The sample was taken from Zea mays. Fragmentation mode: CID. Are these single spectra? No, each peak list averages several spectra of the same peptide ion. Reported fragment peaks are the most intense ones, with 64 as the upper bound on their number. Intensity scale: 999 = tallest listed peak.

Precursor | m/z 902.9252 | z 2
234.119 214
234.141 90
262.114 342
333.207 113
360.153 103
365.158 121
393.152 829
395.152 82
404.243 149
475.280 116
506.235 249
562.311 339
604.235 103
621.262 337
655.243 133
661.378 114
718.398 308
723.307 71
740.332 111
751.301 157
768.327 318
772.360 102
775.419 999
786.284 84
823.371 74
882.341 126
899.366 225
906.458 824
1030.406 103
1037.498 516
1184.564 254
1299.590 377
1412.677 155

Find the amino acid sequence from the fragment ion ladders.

The neutral mass of the precursor (m/z 902.9252, 2+) is 1803.836 Da.

Reading from the C-terminal end, the y series starts at water plus a proton (19.018):
y2 234.141: +215.123 = perhaps K + S (order unknown)
y3 333.207: +99.066 = V
y4 404.243: +71.036 = A
y5 475.280: +71.037 = A
y6 562.311: +87.031 = S
y7 661.378: +99.067 = V
y8 718.398: +57.020 = G
y9 775.419: +57.021 = G
y10 906.458: +131.039 = M
y11 1037.498: +131.040 = M
y12 1184.564: +147.066 = F
y13 1299.590: +115.026 = D
y14 1412.677: +113.087 = L/I
Mass difference, last y ion to MH+: 392.17 = a gap (residues unknown)

The b series goes from the N-terminus, and its starting value is a proton (1.007):
b2 262.114: +261.107 = perhaps F + N (order unknown)
b3 393.152: +131.038 = M
b4 506.235: +113.083 = L/I
b5 621.262: +115.027 = D
b6 768.327: +147.065 = F
b7 899.366: +131.039 = M
b8 1030.406: +131.040 = M

Combined: [261.107]MLDFMMGGVSAAV[215.123]. These steps give only the mass of each gap. Any L could be I.

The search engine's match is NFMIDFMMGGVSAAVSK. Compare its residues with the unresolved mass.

The gap of 261.107 is NF, calculated 261.111.
The gap of 215.123 is SK, calculated 215.127.
The whole peptide comes to 1803.836 Da, against 1803.836 measured.

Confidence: 99%
Annotated peaks: 234.119 is a2, 234.141 is y2, 262.114 is b2, 333.207 is y3, 360.153 is internal-MID, 365.158 is a3, 393.152 is b3, 404.243 is y4, 475.280 is y5, 506.235 is b4, 562.311 is y6, 604.235 is b5-NH3, 621.262 is b5, 661.378 is y7, 718.398 is y8, 740.332 is a6, 751.301 is b6-NH3, 768.327 is b6, 772.360 is y15^2, 775.419 is y9, 882.341 is b7-NH3, 899.366 is b7, 906.458 is y10, 1030.406 is b8, 1037.498 is y11, 1184.564 is y12, 1299.590 is y13, 1412.677 is y14